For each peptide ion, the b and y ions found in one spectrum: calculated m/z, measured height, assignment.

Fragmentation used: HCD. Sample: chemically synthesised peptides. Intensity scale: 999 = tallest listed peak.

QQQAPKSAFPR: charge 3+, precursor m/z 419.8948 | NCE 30
136.589 12 y2(2+)
175.119 196 y1
210.124 15 y3(2+)
257.124 61 b2
272.172 315 y2
353.206 119 y6(2+)
401.732 318 y7(2+)
419.240 211 y3
420.222 493 b8(2+)
437.251 168 y8(2+)
490.277 267 y4
501.280 25 y9(2+)
565.309 41 y10(2+)
577.309 999 y5
705.404 177 y6
802.457 177 y7
873.494 16 y8

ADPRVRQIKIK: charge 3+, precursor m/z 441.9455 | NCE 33
147.113 999 y1
187.071 140 b2
260.197 260 y2
348.201 32 b6(2+)
388.292 43 y3
412.230 40 b7(2+)
442.806 66 y7(2+)
468.772 33 b8(2+)
501.376 34 y4
532.820 277 b9(2+)
569.383 161 y9(2+)
589.362 70 b10(2+)
629.434 20 y5

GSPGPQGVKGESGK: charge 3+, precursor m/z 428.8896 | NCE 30
145.061 211 b2
147.113 59 y1
204.134 52 y2
291.166 166 y3
303.166 51 y6(2+)
352.701 5 y7(2+)
381.211 986 y8(2+)
445.241 39 y9(2+)
477.230 270 y5
493.767 601 y10(2+)
497.751 25 b11(2+)
522.278 999 y11(2+)
570.804 919 y12(2+)
605.325 151 y6
704.394 23 y7
761.415 187 y8
889.474 33 y9
986.527 32 y10
994.495 8 b11
1043.548 39 y11

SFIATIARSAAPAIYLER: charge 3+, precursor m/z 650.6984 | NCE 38
175.119 999 y1
235.108 565 b2
348.192 131 b3
417.246 96 y3
580.309 172 y4
659.367 209 y12(2+)
693.393 119 y5
715.909 176 y13(2+)
764.430 197 y6
766.433 423 y14(2+)
767.425 211 b15(2+)
801.952 872 y15(2+)
858.494 832 y16(2+)
861.483 451 y7
932.520 147 y8
1090.589 154 y10

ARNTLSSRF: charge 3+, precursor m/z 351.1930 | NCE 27
166.086 13 y1
222.122 40 b4(2+)
228.146 25 b2
248.629 15 y4(2+)
278.664 3 b5(2+)
322.187 19 y2
342.188 84 b3
409.219 112 y3
443.236 538 b4
490.767 3 y8(2+)
496.251 999 y4
556.320 26 b5
609.336 35 y5

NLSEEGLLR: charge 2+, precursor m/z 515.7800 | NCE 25
175.119 22 y1
228.134 384 b2
288.203 35 y2
315.166 37 b3
358.701 3 y6(2+)
401.287 12 y3
402.217 15 y7(2+)
444.209 12 b4
458.309 87 y4
458.759 45 y8(2+)
573.251 15 b5
587.351 107 y5
630.273 2 b6
716.394 163 y6
743.357 6 b7
803.426 999 y7
856.441 2 b8
916.510 12 y8

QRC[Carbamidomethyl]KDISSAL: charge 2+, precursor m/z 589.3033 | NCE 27
132.102 79 y1
203.139 195 y2
285.167 45 b2
290.171 91 y3
344.663 37 b5(2+)
377.203 124 y4
401.205 107 b6(2+)
444.721 226 b7(2+)
488.237 340 b8(2+)
490.287 99 y5
523.756 999 b9(2+)
525.274 32 y9(2+)
573.293 116 b4
605.314 23 y6
688.320 346 b5
801.404 416 b6
888.436 245 b7
893.440 28 y8
975.468 101 b8
1046.505 50 b9

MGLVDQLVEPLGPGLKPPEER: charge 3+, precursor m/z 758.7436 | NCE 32
175.119 91 y1
189.069 408 b2
302.153 705 b3
304.162 195 y2
378.206 17 y6(2+)
401.222 71 b4
511.785 118 y9(2+)
516.249 58 b5
530.257 52 y4
540.296 216 y10(2+)
596.838 45 y11(2+)
627.310 755 y5
644.307 33 b6
645.364 999 y12(2+)
709.886 363 y13(2+)
755.405 149 y6
757.391 52 b7
759.420 541 y14(2+)
815.962 357 y15(2+)
868.489 42 y7
879.991 188 y16(2+)
925.510 30 y8
937.505 532 y17(2+)
985.502 13 b9
987.039 186 y18(2+)
1022.563 242 y9
1043.581 15 y19(2+)
1072.092 50 y20(2+)
1079.584 222 y10
1192.668 42 y11
1289.721 390 y12
1418.764 122 y13
1517.832 54 y14